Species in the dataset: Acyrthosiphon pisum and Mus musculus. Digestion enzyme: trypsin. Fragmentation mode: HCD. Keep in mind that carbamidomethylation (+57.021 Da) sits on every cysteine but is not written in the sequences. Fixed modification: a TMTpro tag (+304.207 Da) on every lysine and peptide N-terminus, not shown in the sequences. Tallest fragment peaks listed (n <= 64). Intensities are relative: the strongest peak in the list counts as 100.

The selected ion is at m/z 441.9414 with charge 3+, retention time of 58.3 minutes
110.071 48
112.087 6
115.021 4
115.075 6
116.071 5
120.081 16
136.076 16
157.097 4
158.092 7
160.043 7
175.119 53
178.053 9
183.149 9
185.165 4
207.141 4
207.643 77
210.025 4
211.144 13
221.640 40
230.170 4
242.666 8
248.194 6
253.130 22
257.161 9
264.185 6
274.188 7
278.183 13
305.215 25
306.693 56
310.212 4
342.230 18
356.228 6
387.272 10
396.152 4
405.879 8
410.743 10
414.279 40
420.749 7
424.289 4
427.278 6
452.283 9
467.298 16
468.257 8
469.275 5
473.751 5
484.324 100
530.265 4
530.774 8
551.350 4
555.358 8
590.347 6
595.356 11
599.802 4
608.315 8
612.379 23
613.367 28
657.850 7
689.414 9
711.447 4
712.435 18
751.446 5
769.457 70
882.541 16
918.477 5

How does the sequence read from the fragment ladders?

A neutral mass of 1322.802 Da follows from the precursor at m/z 441.9414 with charge 3+.

y ions in order from the C-terminus, measured from water plus a proton (19.018):
y1 175.119: +156.101 = R
y2 274.188: +99.069 = V
y3 387.272: +113.084 = L/I
y4 484.324: +97.052 = P
y5 613.367: +129.043 = E
y6 712.435: +99.068 = V
y7 769.457: +57.022 = G
y8 882.541: +113.084 = L/I
Subtract the last y ion from the whole peptide (MH+): 441.27 = H with the terminal +304.21

We read the b series from the N-terminus, starting from a proton (1.007):
b2 555.358: +554.351 = tentatively H + L/I, after taking off the terminal +304.21, order unknown
b3 612.379: +57.021 = G
b4 711.447: +99.068 = V

Peptide: HLGVEPLVR | calculated mass: 1322.800 Da. These steps cannot tell L from I.

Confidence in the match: 99%
Fragment matches: 110.071 immonium H, 112.087 immonium R-NH3, 157.097 int. GV, 158.092 y(1)-NH3, 175.119 y(1), 183.149 int. PL-CO, 211.144 int. PL, 221.640 b(1)++, 242.666 y(4)++, 257.161 y(2)-NH3, 274.188 y(2), 278.183 b(2)++, 305.215 cleaved tag, 306.693 b(3)++, 310.212 int. PLV, 356.228 b(4)++, 387.272 y(3), 414.279 a(1), 420.749 b(5)++, 467.298 y(4)-NH3, 469.275 b(6)++, 484.324 y(4), 555.358 b(2), 595.356 y(5)-H2O, 612.379 b(3), 613.367 y(5), 711.447 b(4), 712.435 y(6), 751.446 y(7)-H2O, 769.457 y(7), 882.541 y(8)